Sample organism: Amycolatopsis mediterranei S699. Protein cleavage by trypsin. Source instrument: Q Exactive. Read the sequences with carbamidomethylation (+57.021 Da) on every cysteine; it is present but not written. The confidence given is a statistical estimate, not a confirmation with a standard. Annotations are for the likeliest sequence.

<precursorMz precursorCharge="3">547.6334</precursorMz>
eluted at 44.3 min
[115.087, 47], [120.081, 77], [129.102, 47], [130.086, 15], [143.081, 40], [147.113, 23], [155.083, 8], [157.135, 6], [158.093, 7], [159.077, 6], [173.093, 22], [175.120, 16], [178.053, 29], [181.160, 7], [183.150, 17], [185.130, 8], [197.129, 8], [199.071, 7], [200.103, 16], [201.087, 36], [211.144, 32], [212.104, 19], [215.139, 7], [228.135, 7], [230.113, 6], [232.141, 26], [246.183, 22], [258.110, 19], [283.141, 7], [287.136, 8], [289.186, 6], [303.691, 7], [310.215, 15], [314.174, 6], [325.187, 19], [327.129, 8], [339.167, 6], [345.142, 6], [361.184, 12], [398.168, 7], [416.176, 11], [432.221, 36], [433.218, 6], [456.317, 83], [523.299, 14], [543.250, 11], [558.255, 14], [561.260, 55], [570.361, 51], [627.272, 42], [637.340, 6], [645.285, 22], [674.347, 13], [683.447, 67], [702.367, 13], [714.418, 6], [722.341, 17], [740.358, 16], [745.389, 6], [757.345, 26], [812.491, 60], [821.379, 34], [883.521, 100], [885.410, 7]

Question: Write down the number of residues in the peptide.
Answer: A total of 16 residues.

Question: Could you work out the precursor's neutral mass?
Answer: 1639.878 Da. Working: subtract the proton mass 1.00728 from the m/z, then multiply by 3.

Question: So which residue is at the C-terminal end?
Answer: Lysine [K].

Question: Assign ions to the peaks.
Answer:
147.113: y1+ +K
246.183: y2+ +V
456.317: y4+ +PL
570.361: y5+ +N
683.447: y6+ +I
812.491: y7+ +E
883.521: y8+ +A
143.081: b2+ +AA
230.113: b3+ +S
558.255: b6+ +AQE
645.285: b7+ +S
129.102: y1-H2O+
130.086: y1-NH3+
212.104: b3-H2O+
283.141: b4-H2O+
627.272: b7-H2O+
740.358: b8-H2O+
115.087: a2+
157.135: internal IA-CO
159.077: internal AS
173.093: internal AE-CO
183.150: internal PL-CO
185.130: internal IA
200.103: internal AQ
201.087: internal AE
211.144: internal PL
228.135: internal IN
258.110: internal QE
287.136: internal SAQ
310.215: internal PLV
325.187: internal INP
327.129: internal QES-H2O
345.142: internal QES
416.176: internal SAQE

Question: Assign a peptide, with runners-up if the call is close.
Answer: AASAQESIAEINPLVK
Est. probability: 99%
Next best: -
Looks chimeric with: KHDAIHPFDHDEAQFAQALEAEGR (5+, m/z 547.26): y1+ 175.120, y2+ 232.141, y3+ 361.184, y4+ 432.221, y5+ 561.260, y6+ 674.347, b6+ 702.367, y7+ 745.389